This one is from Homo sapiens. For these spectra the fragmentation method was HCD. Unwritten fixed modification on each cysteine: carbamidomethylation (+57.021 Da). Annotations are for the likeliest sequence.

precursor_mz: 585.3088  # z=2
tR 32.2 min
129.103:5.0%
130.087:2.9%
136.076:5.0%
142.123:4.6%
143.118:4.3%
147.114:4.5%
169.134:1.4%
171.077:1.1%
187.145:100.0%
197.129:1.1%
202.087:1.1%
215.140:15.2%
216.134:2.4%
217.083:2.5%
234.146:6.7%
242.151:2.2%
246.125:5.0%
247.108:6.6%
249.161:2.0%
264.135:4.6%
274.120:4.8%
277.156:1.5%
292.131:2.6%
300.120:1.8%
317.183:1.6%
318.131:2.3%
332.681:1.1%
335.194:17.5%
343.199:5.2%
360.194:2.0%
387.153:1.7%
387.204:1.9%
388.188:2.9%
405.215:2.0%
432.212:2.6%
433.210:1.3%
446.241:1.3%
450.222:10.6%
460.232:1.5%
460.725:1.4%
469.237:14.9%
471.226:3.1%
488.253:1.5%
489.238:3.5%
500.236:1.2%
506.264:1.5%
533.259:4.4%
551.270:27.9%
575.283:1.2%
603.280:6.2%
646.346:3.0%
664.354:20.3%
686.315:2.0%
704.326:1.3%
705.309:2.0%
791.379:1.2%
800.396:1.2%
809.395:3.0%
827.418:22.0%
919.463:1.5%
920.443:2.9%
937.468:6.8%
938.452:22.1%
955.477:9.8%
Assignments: 147.114 y_1 +K, 234.146 y_2 +S, 335.194 y_3 +T, 450.222 y_4 +D, 551.270 y_5 +T, 664.354 y_6 +L, 332.681 y_6 2+, 827.418 y_7 +Y, 955.477 y_8 +Q, 215.140 b_2 +TI, 343.199 b_3 +Q, 506.264 b_4 +Y, 129.103 y_1-H2O, 130.087 y_1-NH3, 216.134 y_2-H2O, 317.183 y_3-H2O, 432.212 y_4-H2O, 533.259 y_5-H2O, 646.346 y_6-H2O, 937.468 y_8-H2O, 938.452 y_8-NH3, 469.237 y_8-H2O 2+, 197.129 b_2-H2O, 488.253 b_4-H2O, 489.238 b_4-NH3, 187.145 a_2, 217.083 int TD, 242.151 int IQ, 249.161 int YL-CO, 264.135 int QY-CO, 277.156 int YL, 292.131 int QY, 300.120 int TDT-H2O, 318.131 int TDT, 405.215 int IQY, 136.076 immonium Y
What it could be:
#1 TIQYLTDTSK, 99%
Precursor error: +4.7 ppm
Share of listed intensity explained: 83%
Cleavages seen: 8 of 9
Source protein: Beta-glucuronidase (GUSB, P08236)
Protein positions: 185-194
Protein's organism: Homo sapiens
Measured neutral mass: 1168.603 Da